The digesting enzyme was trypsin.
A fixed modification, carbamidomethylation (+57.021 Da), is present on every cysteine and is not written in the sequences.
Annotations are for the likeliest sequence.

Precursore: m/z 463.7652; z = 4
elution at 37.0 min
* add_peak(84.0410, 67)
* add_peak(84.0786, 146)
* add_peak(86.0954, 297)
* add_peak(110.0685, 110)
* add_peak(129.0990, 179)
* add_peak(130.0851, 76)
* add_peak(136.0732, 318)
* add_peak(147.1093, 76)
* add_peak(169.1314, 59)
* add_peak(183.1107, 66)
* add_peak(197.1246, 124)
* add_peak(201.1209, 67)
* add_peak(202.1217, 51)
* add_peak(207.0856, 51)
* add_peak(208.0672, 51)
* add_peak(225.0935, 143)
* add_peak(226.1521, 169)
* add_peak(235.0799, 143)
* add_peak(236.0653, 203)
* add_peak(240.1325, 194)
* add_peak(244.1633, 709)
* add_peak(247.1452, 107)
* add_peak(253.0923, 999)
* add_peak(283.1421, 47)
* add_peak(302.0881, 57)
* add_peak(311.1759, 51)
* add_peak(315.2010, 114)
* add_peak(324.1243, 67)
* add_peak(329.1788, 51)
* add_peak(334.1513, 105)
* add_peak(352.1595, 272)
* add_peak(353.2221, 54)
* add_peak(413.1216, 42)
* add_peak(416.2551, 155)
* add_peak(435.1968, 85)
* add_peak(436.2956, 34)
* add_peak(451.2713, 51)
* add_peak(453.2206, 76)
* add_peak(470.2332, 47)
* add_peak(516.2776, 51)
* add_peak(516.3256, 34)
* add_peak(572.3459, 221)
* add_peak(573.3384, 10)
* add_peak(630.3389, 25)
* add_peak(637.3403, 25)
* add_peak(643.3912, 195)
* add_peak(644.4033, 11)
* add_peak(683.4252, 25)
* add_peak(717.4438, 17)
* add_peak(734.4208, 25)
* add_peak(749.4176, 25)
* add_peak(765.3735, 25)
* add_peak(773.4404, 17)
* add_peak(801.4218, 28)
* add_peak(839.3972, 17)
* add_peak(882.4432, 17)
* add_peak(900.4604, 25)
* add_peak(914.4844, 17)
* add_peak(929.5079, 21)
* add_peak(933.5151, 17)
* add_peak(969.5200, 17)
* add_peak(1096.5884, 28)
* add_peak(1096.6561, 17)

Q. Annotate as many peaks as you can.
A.
b2	253.09
y2	244.16
imm. Y	136.07
imm. L/I	86.10
b3	352.16
y6	572.35
y7	643.39
y1-18	129.10
y2-18	226.15
y4	416.26
imm. K-17	84.08
a2	225.09
b2-18	235.08
internal PV	197.12
y3	315.20
imm. H	110.07
b3-18	334.15
b4-18	435.20
b4	453.22
y1-17	130.09
y1	147.11
internal VT	201.12
internal VT-18	183.11
internal PV-28	169.13
internal PVVG	353.22
y9-18(2+)	451.27
internal AGVT	329.18
internal PVVGY	516.28
b10	1096.59
b9	933.52
y7 M+1	644.40

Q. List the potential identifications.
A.
- DHVTKPVVGYIAGVTAPK | 0.99

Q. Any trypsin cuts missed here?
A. Missed cleavages: none.